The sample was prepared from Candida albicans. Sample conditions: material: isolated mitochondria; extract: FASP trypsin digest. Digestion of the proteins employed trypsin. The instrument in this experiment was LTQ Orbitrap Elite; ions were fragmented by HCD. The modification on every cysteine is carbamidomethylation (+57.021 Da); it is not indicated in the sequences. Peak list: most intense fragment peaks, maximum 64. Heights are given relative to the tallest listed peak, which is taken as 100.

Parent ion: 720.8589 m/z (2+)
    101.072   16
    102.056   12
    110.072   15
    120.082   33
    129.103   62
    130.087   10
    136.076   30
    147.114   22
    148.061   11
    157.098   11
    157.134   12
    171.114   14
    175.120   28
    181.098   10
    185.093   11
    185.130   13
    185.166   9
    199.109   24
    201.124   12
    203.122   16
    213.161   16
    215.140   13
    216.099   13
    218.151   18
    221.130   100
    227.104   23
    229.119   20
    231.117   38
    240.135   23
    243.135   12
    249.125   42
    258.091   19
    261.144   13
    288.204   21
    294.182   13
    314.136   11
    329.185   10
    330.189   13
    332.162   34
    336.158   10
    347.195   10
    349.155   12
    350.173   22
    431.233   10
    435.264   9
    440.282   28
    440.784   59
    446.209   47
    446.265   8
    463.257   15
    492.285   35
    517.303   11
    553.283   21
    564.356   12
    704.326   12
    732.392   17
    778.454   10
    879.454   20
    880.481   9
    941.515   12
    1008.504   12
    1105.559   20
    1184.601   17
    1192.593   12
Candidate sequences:
#1 TFSPEFSQAVEAK - near certain, 99%
PTMs: none
Chemical formula: C65H97N15O22
Calculated mass: 1439.6933 Da
Mass error: +6.9 ppm
Intensity explained: 45%
Bond coverage: 10 of 12
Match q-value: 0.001
Precursor neutral mass: 1439.703 Da
Peak assignments:
| m/z | ion |
|---|---|
| 101.07 | imm Q |
| 102.06 | imm E |
| 120.08 | imm F |
| 129.10 | y1-H2O |
| 130.09 | y1-NH3 |
| 147.11 | y1 |
| 201.12 | y2-NH3 |
| 218.15 | y2 |
| 221.13 | a2 |
| 231.12 | b2-H2O |
| 249.13 | b2 |
| 314.14 | int(SPE) |
| 329.19 | y3-H2O |
| 332.16 | int(FSP) |
| 336.16 | b3 |
| 347.20 | y3 |
| 431.23 | y8-H2O^2+ |
| 446.27 | y4 |
| 517.30 | y5 |
| 553.28 | y10^2+ |
| 732.39 | y7 |
| 879.45 | y8 |
| 1008.50 | y9 |
| 1105.56 | y10 |
| 1192.59 | y11 |